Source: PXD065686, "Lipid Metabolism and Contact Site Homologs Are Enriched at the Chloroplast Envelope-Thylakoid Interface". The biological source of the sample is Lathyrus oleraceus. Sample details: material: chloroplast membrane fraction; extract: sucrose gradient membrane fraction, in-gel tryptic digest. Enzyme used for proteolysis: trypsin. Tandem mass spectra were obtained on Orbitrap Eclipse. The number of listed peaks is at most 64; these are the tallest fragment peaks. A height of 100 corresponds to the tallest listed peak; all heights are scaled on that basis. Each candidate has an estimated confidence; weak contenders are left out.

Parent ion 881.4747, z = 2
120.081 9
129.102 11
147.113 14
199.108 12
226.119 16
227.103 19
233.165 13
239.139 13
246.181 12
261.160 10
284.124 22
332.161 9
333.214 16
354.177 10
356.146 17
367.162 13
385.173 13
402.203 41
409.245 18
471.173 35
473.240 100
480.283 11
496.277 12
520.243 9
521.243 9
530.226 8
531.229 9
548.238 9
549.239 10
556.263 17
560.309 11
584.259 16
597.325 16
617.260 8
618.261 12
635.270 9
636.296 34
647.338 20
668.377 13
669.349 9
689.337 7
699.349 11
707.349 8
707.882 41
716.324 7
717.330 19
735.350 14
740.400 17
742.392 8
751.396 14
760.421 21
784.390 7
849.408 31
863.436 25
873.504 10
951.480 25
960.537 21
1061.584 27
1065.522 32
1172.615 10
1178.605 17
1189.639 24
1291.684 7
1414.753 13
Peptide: LFSPQQTSILSGNIEK
Probability: 0.99
Modified residues: none
Elemental formula: C78H128N20O26
Monoisotopic mass: 1760.9309 Da
Mass error: +2.3 ppm
Explained intensity: 27%
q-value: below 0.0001
From protein: NTF2-like domain-containing protein (KIW84_063967, A0A9D5AAE6)
Location: 61-76
Organism: Pisum sativum
Neutral mass: 1760.935 Da
Stretches of unproven order: L1-F2, P4-Q5, G12-E15
Fragment annotation:
* 120.081 = imm. F
* 129.102 = y1-H2O
* 147.113 = y1
* 233.165 = a2
* 261.160 = b2
* 332.161 = int. FSP
* 354.177 = int. PQQ
* 560.309 = y5
* 647.338 = y6
* 707.882 = y13++
* 742.392 = y14-H2O++
* 751.396 = y14++
* 760.421 = y7
* 873.504 = y8
* 960.537 = y9
* 1061.584 = y10
* 1172.615 = y11-NH3
* 1189.639 = y11
* 1414.753 = y13